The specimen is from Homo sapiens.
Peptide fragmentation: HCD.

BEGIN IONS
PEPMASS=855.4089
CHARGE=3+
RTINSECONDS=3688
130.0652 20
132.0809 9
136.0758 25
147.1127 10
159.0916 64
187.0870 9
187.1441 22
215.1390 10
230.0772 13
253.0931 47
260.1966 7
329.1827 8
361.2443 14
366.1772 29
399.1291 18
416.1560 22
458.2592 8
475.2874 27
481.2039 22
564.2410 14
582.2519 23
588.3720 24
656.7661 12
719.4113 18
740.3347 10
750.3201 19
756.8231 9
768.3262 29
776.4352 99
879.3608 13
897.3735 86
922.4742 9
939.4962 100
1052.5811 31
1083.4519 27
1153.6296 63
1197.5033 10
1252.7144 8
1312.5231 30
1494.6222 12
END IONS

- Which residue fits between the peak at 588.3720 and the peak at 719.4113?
  Measured gap 131.0393 versus residue mass 131.0405: a match to methionine (M).

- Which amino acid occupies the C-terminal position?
  That is lysine (K).

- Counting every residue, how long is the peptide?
  Peptide length = 21 residues.

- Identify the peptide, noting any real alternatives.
  DHIDTWEWNDVTLYGMLNTLK
Confidence in the match: firm, 99%
Other possibilities: n/a

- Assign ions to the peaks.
  immonium Y 136.0758 | y1 147.1127 | immonium W 159.0916 | internal-TL-CO 187.1441 | internal-TL 215.1390 | internal-ND 230.0772 | b2 253.0931 | y2 260.1966 | internal-LNT 329.1827 | y3 361.2443 | b3 366.1772 | internal-WND 416.1560 | y4-NH3 458.2592 | y4 475.2874 | b4 481.2039 | b5-H2O 564.2410 | b5 582.2519 | y5 588.3720 | b10^2+ 656.7661 | y6 719.4113 | a6 740.3347 | b6-H2O 750.3201 | b12^2+ 756.8231 | b6 768.3262 | y7 776.4352 | b7-H2O 879.3608 | b7 897.3735 | y8-NH3 922.4742 | y8 939.4962 | y9 1052.5811 | b8 1083.4519 | y10 1153.6296 | b9 1197.5033 | b10 1312.5231 | b12-H2O 1494.6222

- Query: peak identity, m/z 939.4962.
  m/z 939.4962 corresponds to y8, i.e. the last 8 residues (YGMLNTLK), charge 1+.

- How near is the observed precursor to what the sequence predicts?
  Calculation gives m/z 855.4091, hence an error of -0.2 ppm.

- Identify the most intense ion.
  m/z 939.4962 = y8; the last 8 residues (YGMLNTLK), charge 1+.

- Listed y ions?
  y1, y2, y3, y4, y5, y6, y7, y8, y9 and y10.